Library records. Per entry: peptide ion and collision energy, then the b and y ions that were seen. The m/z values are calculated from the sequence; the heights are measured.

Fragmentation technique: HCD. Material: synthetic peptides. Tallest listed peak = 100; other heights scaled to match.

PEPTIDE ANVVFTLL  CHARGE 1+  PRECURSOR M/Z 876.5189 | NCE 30
285.156 ... 100 [b3];
186.087 ... 43 [b2];
384.224 ... 32 [b4];
245.186 ... 12 [y2];
632.340 ... 10 [b6];
531.293 ... 6 [b5];
745.424 ... 4 [b7];
132.102 ... 2 [y1];
493.302 ... 2 [y4]

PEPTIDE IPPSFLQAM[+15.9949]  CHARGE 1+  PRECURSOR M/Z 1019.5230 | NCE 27
906.439 ... 100 [y8];
854.477 ... 55 [b8];
783.440 ... 50 [b7];
655.381 ... 46 [b6];
542.297 ... 38 [b5];
809.386 ... 27 [y7];
211.144 ... 14 [b2];
478.233 ... 9 [y4];
365.149 ... 8 [y3];
237.090 ... 6 [y2];
625.301 ... 6 [y5];
166.053 ... 3 [y1];
308.197 ... 3 [b3];
395.229 ... 2 [b4];
712.333 ... 1 [y6]

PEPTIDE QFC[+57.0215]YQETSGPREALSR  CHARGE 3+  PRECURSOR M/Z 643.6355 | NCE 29
747.371 ... 100 [y13^2+];
665.839 ... 95 [y12^2+];
827.386 ... 90 [y14^2+];
601.810 ... 63 [y11^2+];
537.289 ... 36 [y10^2+];
900.920 ... 15 [y15^2+];
443.249 ... 12 [y8^2+];
276.134 ... 10 [b2];
486.765 ... 10 [y9^2+];
175.119 ... 6 [y1];
436.165 ... 5 [b3];
446.272 ... 3 [y4];
414.738 ... 2 [y7^2+];
375.235 ... 1 [y3];
575.315 ... 1 [y5];
599.228 ... 1 [b4]

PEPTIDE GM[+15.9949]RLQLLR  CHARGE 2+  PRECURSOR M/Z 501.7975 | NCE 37
175.119 ... 100 [y1];
642.430 ... 54 [y5];
529.346 ... 33 [y4];
401.287 ... 21 [y3];
288.203 ... 15 [y2];
399.769 ... 13 [y6^2+];
715.392 ... 8 [b6];
602.308 ... 5 [b5];
828.476 ... 5 [b7]

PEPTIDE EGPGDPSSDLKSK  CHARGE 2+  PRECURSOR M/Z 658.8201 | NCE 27
861.468 ... 100 [y8];
565.788 ... 58 [y11^2+];
456.173 ... 20 [b5];
594.299 ... 14 [y12^2+];
431.237 ... 13 [y8^2+];
234.145 ... 8 [y2];
976.495 ... 7 [y9];
475.324 ... 5 [y4];
764.415 ... 5 [y7];
1033.516 ... 5 [y10];
362.240 ... 3 [y3];
677.383 ... 3 [y6];
147.113 ... 2 [y1];
341.146 ... 2 [b4];
488.751 ... 2 [y9^2+];
590.351 ... 2 [y5];
842.316 ... 2 [b9];
1170.527 ... 2 [b12];
1083.495 ... 1 [b11];
1130.569 ... 1 [y11]

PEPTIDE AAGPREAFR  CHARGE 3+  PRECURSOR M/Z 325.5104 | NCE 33
416.725 ... 100 [y7^2+];
452.243 ... 89 [y8^2+];
175.119 ... 87 [y1];
522.267 ... 57 [y4];
393.224 ... 36 [y3];
143.081 ... 24 [b2];
388.214 ... 20 [y6^2+];
582.299 ... 14 [b6];
322.187 ... 13 [y2];
339.688 ... 4 [y5^2+]

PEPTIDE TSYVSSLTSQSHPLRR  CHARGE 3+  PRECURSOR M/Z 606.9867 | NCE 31
684.871 ... 100 [y12^2+];
734.405 ... 63 [y13^2+];
815.937 ... 54 [y14^2+];
641.355 ... 15 [y11^2+];
859.453 ... 15 [y15^2+];
189.087 ... 9 [b2];
352.150 ... 7 [b3];
597.839 ... 7 [y10^2+];
541.297 ... 6 [y9^2+];
175.119 ... 4 [y1];
490.773 ... 3 [y8^2+];
451.219 ... 1 [b4]

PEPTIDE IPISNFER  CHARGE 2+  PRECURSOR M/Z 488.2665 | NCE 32
652.305 ... 100 [y5];
431.725 ... 96 [y7^2+];
765.389 ... 50 [y6];
862.442 ... 37 [y7];
211.144 ... 28 [b2];
175.119 ... 9 [y1];
565.273 ... 8 [y4];
451.230 ... 3 [y3];
304.162 ... 2 [y2]

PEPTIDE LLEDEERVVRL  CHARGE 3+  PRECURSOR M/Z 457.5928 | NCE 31
572.801 ... 100 [y9^2+];
629.344 ... 66 [y10^2+];
450.767 ... 13 [y7^2+];
508.280 ... 12 [y8^2+];
386.245 ... 7 [y6^2+];
227.175 ... 5 [b2];
321.724 ... 4 [y5^2+];
132.102 ... 3 [y1];
288.203 ... 2 [y2];
387.271 ... 2 [y3];
486.340 ... 1 [y4];
620.338 ... 1 [b10^2+]